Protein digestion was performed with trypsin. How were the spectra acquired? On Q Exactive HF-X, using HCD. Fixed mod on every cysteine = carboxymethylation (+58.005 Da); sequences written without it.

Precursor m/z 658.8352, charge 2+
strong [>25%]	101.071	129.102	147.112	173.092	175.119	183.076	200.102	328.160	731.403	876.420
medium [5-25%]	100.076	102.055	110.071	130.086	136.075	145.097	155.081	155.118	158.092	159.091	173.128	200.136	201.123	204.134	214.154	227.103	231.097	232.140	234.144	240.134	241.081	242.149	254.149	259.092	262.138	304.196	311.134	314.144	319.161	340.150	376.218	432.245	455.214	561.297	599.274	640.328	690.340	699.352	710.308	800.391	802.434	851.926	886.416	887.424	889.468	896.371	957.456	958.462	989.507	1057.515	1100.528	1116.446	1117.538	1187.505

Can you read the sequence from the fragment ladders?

The precursor at m/z 658.8352, charge 2+, has a neutral mass of 1315.656 Da.

Take water plus a proton (19.018) as the start and read the y series from the C-terminus:
y1 147.112: +128.094 = K
y2 234.144: +87.032 = S
y4 376.218: +142.074 = a mass that would fit A + A
y6 561.297: +185.079 = tentatively A + N, or G + Q, order unknown
y7 690.340: +129.043 = E
y8 876.420: +186.080 = W
y9 989.507: +113.087 = L/I
What remains between the final y ion and the whole peptide (MH+)? 327.16 = an open gap

Series: b; read from: N-terminus; start: a proton (1.007):
b2 200.102: +199.095 = tentatively A + Q, order unknown
b3 328.160: +128.058 = Q

These steps get as far as {199.095}QLWE{185.079}{142.074}SK, leaving the gaps open. L stands for leucine or isoleucine, which have the same mass.

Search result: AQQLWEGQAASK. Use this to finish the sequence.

AQ weighs 199.096, for the gap of 199.095.
GQ weighs 185.080, for the gap of 185.079.
AA weighs 142.074, for the gap of 142.074.
Peptide mass: 1315.652 Da (calculated).

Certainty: almost certain, 99%
Fragment ions: 129.102 -> y1-H2O, 200.102 -> b2, 876.420 -> y8, 183.076 -> b2-NH3, 101.071 -> Q immonium, 328.160 -> b3, 147.112 -> y1, 561.297 -> y6, 690.340 -> y7, 989.507 -> y9, 130.086 -> y1-NH3, 102.055 -> E immonium, 159.091 -> W immonium, 234.144 -> y2, 311.134 -> b3-NH3, 376.218 -> y4, 1100.528 -> y10-NH3